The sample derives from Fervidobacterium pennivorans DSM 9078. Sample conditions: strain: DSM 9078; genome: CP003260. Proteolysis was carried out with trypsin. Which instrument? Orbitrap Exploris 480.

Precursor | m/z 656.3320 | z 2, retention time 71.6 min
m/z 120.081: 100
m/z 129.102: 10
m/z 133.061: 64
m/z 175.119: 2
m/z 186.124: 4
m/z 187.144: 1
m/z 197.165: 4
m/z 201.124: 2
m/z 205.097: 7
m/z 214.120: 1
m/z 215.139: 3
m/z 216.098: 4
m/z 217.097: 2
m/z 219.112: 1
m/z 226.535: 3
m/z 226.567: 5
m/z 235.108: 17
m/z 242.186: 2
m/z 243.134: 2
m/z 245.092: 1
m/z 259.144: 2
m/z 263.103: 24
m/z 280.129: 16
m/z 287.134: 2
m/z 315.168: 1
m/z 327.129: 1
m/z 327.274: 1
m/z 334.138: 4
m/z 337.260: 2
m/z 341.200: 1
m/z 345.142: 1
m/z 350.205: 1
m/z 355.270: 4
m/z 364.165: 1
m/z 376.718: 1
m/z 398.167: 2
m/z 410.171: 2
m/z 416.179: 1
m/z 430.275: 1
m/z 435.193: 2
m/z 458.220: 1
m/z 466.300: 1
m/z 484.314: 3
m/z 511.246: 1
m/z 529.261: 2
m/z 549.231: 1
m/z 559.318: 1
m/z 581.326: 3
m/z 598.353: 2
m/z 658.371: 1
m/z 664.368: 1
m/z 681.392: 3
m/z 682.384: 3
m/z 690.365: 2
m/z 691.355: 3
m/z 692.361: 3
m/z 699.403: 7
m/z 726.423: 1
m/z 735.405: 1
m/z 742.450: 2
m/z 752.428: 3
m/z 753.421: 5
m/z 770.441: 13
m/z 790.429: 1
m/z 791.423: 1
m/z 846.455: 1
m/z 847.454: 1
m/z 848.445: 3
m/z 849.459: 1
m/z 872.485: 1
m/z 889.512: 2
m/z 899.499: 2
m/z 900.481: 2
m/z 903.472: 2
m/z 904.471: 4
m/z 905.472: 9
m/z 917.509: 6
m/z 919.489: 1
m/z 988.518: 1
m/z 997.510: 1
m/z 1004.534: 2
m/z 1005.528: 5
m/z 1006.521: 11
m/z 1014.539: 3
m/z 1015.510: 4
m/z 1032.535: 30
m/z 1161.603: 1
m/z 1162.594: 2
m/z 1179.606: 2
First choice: KLLENTAFDFN
Posterior probability: 0.99
Alternative assignments: nothing close
PTMs: none | Precursor mass error: -0.9 ppm | Explained intensity: 70% | Cleavages seen: 9 of 10 | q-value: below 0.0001 | Protein's organism: Fervidobacterium pennivorans | Observed mass: 1310.649 Da | Peptide ends: one end was not made by the enzyme
Peak annotations: y1 at 133.061; y2 at 280.129; b2 at 242.186; b3 at 355.270; b4 at 484.314; b5 at 598.353; b6 at 699.403; b6^2 at 350.205; b7 at 770.441; b8 at 917.509; b9 at 1032.535; b10 at 1179.606; y2-NH3 at 263.103; b3-H2O at 337.260; b4-H2O at 466.300; b5-NH3 at 581.326; b6-H2O at 681.392; b6-H2O^2 at 341.200; b7-H2O at 752.428; b7-NH3 at 753.421; b7-H2O^2 at 376.718; b8-H2O at 899.499; b8-NH3 at 900.481; b9-NH3 at 1015.510; b10-H2O at 1161.603; a3 at 327.274; a7 at 742.450; a8 at 889.512; a9 at 1004.534; int(LE-CO) at 215.139; int(NT) at 216.098; int(AF) at 219.112; int(LE) at 243.134; int(NTA) at 287.134; int(ENT-H2O) at 327.129; int(AFD) at 334.138; int(ENT) at 345.142; int(FDF) at 410.171; int(ENTA) at 416.179; F immonium at 120.081